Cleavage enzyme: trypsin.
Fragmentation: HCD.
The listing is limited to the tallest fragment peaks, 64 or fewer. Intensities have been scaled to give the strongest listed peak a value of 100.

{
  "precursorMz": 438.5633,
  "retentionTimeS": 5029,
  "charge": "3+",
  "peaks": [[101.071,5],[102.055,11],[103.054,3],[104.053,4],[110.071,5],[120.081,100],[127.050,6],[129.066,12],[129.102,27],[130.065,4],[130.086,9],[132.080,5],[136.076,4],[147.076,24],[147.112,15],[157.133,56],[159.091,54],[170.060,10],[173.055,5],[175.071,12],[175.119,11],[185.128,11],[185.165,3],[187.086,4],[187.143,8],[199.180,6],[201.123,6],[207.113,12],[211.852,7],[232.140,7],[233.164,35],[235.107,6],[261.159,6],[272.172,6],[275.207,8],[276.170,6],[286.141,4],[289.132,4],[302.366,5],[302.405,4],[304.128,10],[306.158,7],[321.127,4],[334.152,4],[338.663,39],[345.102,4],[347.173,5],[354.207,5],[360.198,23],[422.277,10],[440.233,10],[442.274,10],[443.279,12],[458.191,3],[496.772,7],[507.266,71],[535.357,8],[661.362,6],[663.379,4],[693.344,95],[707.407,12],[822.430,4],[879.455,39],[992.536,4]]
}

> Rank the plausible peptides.
SSFIGDGDIFKK
Probability correct: 0.99

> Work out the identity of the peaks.
120.081 = F immonium; 129.102 = y1-H2O; 130.086 = y1-NH3; 147.076 = a2; 147.112 = y1; 175.071 = b2; 275.207 = y2; 286.141 = int IGD; 304.128 = b3-H2O; 345.102 = int GDGD; 354.207 = y6(2+); 422.277 = y3; 440.233 = y8(2+); 496.772 = y9(2+); 535.357 = y4; 707.407 = y6; 822.430 = y7; 879.455 = y8; 992.536 = y9

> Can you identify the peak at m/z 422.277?
Peak at m/z 422.277, assigned y3: the last 3 residues (FKK), charge 1+.

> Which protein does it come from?
Adhesion G protein-coupled receptor B1 (Adgrb1, Q3UHD1, Mus musculus), residues 1315 to 1326; the same sequence is also encoded elsewhere (other genes: 2).

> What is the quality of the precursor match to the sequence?
Referenced to the computed m/z of 438.5627, the error is +1.3 ppm.

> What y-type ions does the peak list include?
y1, y2, y3, y4, y6, y7, y8 and y9.